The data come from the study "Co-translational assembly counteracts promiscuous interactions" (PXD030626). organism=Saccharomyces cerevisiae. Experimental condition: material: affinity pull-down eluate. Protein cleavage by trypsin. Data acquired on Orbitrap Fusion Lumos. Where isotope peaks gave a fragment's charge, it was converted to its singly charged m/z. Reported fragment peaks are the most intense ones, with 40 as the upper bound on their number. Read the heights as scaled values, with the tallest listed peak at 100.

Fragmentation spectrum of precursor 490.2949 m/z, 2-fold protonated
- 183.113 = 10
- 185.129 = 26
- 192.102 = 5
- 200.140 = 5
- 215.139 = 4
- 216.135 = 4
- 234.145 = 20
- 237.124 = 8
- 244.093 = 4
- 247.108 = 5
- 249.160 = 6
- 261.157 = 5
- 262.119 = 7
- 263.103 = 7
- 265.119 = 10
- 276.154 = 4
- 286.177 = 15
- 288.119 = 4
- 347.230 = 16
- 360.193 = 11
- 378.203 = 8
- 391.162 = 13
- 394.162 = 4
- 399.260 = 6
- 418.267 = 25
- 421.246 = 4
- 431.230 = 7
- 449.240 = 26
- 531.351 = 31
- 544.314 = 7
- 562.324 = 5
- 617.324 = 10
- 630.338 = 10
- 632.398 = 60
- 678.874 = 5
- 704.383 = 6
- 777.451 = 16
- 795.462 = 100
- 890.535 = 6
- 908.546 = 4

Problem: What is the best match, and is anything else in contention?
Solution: {"ALYTIAISK": "high"}

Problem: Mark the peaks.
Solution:
m/z 795.462: y7
m/z 632.398: y6
m/z 531.351: y5
m/z 185.129: b2
m/z 449.240: b4
m/z 418.267: y4
m/z 234.145: y2
m/z 777.451: y7-H2O
m/z 347.230: y3
m/z 286.177: TIA internal
m/z 360.193: LYT-H2O internal
m/z 265.119: YT internal
m/z 237.124: YT-CO internal
m/z 378.203: LYT internal
m/z 544.314: b5-H2O
m/z 431.230: b4-H2O
m/z 399.260: TIAI internal
m/z 890.535: y8-H2O
m/z 562.324: b5
m/z 247.108: YT-H2O internal
m/z 215.139: TI internal
m/z 908.546: y8
m/z 421.246: a4
m/z 216.135: y2-H2O

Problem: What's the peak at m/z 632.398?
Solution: The peak at m/z 632.398 belongs to y6, i.e. the last 6 residues (TIAISK), charge 1+.

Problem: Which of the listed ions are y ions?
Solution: y2, y3, y4, y5, y6, y7 and y8.

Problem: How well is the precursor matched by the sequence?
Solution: Computed m/z 490.2948, giving +0.3 ppm error.